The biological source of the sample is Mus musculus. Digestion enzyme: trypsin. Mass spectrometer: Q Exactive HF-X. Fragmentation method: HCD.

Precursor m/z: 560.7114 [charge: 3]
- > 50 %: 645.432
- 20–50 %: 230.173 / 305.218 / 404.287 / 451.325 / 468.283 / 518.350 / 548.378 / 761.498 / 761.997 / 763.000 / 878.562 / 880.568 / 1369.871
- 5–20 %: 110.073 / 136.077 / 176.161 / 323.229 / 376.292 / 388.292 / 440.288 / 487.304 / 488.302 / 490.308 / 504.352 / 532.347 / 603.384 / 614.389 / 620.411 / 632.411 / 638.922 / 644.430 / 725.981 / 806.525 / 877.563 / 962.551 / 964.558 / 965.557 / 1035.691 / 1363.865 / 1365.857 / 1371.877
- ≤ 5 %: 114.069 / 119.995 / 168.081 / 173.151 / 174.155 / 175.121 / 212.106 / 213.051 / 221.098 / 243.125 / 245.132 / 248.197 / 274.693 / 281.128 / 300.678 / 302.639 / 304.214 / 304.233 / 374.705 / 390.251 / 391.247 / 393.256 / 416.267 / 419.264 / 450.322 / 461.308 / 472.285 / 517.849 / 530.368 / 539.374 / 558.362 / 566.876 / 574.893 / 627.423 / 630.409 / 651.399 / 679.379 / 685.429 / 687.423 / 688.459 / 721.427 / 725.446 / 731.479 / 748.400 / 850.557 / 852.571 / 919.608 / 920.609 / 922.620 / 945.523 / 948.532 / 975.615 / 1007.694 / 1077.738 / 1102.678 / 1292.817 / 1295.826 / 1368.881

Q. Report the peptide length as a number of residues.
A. The peptide has 7 residues.

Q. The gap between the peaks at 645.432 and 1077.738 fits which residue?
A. The distance between the peaks is 432.306, which fits the residue mass of lysine (K) with a TMTpro tag, 432.302.

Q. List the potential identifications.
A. (tmtpro)-VQAK(tmtpro)PPK(tmtpro) (99%)

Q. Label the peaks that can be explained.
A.
* 645.432 = y(3)
* 451.325 = y(1)
* 305.218 = cleaved tag
* 404.287 = b(1)
* 548.378 = y(2)
* 518.350 = b(4)++
* 532.347 = b(2)
* 603.384 = b(3)
* 504.352 = a(2)
* 376.292 = a(1)
* 1035.691 = b(4)
* 638.922 = y(6)++
* 632.411 = int QAK(tmtpro)
* 574.893 = y(5)++
* 630.409 = y(6)-NH3++
* 539.374 = y(4)++
* 627.423 = y(3)-H2O
* 1077.738 = y(4)
* 1007.694 = a(4)
* 558.362 = b(5)-NH3++
* 530.368 = y(2)-H2O
* 274.693 = y(2)++
* 566.876 = b(5)++

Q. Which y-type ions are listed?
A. y1, y2, y3, y4, y5 and y6.